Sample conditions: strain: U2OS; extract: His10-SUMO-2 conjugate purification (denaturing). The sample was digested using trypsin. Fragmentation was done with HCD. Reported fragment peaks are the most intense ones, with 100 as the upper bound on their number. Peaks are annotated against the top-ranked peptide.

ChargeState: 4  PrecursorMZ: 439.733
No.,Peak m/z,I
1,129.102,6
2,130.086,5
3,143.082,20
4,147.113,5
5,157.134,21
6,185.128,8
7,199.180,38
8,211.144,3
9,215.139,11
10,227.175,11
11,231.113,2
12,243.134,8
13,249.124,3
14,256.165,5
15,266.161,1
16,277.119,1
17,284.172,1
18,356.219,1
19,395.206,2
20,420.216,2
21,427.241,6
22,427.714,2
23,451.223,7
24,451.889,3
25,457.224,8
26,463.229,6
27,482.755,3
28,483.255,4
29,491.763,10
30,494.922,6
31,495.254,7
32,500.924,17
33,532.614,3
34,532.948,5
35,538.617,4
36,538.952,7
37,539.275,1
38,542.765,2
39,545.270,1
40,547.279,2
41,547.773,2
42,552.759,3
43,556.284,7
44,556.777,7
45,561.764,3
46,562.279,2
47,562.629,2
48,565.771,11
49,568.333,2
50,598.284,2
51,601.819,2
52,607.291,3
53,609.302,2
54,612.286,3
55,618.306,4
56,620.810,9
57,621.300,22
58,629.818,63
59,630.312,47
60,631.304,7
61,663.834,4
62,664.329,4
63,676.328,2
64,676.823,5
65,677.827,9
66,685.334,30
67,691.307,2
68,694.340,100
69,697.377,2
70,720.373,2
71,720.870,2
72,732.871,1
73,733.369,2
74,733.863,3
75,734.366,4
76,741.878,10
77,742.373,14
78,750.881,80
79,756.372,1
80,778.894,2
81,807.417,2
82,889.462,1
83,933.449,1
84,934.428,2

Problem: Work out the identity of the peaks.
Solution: 147.113 (y1), 284.172 (y2), 568.333 (y4), 697.377 (y5), 427.241 (y6^2+), 491.763 (y7^2+), 556.284 (y8^2+), 629.818 (y9^2+), 420.216 (y9^3+), 694.340 (y10^2+), 463.229 (y10^3+), 750.881 (y11^2+), 500.924 (y11^3+), 807.417 (y12^2+), 538.617 (y12^3+), 143.082 (b2), 256.165 (b3), 129.102 (y1-18), 130.086 (y1-17), 266.161 (y2-18), 395.206 (y3-17), 482.755 (y7-18^2+), 547.279 (y8-18^2+), 547.773 (y8-17^2+), 620.810 (y9-18^2+), 621.300 (y9-17^2+), 685.334 (y10-18^2+), 741.878 (y11-18^2+), 742.373 (y11-17^2+), 157.134 (int. AL-28), 185.128 (int. AL), 199.180 (int. LL-28), 215.139 (int. LE-28), 227.175 (int. LL), 243.134 (int. LE), 249.124 (int. EF-28), 277.119 (int. EF), 356.219 (int. LLE), 538.952 (y12^3+ isotope)

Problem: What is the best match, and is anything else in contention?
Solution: {"AALLEFEERERQHK": "99%"}